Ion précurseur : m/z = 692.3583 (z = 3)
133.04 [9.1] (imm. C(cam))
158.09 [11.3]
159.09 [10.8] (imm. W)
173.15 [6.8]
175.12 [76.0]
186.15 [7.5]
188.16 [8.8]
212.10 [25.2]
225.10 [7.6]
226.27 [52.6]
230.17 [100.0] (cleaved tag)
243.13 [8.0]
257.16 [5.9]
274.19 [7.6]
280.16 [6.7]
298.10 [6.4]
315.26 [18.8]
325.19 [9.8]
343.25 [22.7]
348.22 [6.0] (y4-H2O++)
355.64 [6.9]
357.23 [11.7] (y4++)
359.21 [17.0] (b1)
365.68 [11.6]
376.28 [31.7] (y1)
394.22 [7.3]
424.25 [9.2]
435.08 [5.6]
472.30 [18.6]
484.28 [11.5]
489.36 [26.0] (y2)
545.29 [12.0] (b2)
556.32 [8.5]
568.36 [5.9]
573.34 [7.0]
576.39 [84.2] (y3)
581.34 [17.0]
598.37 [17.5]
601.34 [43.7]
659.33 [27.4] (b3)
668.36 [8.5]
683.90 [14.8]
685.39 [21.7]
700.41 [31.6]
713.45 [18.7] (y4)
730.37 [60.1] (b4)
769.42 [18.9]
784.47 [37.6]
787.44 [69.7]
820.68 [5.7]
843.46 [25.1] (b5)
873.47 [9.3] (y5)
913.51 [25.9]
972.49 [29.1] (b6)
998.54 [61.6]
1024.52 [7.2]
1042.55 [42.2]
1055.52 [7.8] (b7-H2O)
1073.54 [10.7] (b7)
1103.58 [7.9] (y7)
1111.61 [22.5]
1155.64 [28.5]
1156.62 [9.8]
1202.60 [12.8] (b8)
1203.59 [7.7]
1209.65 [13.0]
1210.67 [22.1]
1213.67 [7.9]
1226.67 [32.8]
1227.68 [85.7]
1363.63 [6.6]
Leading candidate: [TMT6plex]-EWNALETEC[Carbamidomethyl]HSLK[TMT6plex]
Reliability: confident, 99%
Modifications: a TMT 6/10/11-plex tag on the N-terminus, carbamidomethylation on C9 and a TMT 6/10/11-plex tag on K13 | Chemical formula: C85[13C]8H145N21[15N]2O28S | Error: -1.4 ppm | Matched intensity: 33% | Bond coverage: 12 of 12 | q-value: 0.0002 | Taxon: Homo sapiens | Order not shown by the fragments: none

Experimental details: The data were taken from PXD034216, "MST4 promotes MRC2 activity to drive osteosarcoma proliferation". Biological source: Homo sapiens. The sample was digested using trypsin. Instrument and fragmentation method: Orbitrap Fusion, HCD.